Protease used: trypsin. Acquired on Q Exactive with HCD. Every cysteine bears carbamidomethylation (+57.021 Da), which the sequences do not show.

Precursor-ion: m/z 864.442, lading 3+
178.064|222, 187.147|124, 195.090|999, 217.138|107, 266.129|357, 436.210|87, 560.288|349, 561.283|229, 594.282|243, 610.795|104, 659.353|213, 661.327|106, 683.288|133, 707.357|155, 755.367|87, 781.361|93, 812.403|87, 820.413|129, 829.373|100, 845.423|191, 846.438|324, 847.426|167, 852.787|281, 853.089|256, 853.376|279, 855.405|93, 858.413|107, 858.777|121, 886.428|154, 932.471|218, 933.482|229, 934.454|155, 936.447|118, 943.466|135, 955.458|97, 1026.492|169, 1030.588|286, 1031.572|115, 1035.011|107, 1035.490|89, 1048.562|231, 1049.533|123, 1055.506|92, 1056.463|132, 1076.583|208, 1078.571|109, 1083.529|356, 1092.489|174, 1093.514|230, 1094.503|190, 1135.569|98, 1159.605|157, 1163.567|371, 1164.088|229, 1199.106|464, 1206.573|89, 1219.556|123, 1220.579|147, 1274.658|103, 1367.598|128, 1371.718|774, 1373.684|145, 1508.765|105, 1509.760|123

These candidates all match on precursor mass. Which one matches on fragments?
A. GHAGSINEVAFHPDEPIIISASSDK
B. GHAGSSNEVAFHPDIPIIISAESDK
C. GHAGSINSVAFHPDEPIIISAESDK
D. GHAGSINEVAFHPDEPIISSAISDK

Select A (GHAGSINEVAFHPDEPIIISASSDK). The counts of b and y ions that match are 19 for A, 4 for B, 6 for C and 17 for D.

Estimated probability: 99%
Ion assignments:
195.090  b2
266.129  b3
436.210  y4
594.282  y6
610.795  b12(2+)
707.357  y7
781.361  b15(2+)
845.423  y24(3+)
858.413  parent-H2O(3+)
886.428  b17(2+)
934.454  b18-NH3(2+)
936.447  b10
1026.492  y19-NH3(2+)
1030.588  y10
1035.011  y19(2+)
1083.529  b11
1159.605  y11
1163.567  y22(2+)
1199.106  y23(2+)
1220.579  b12
1274.658  y12
1371.718  y13
1508.765  y14
1509.760  y14 iso1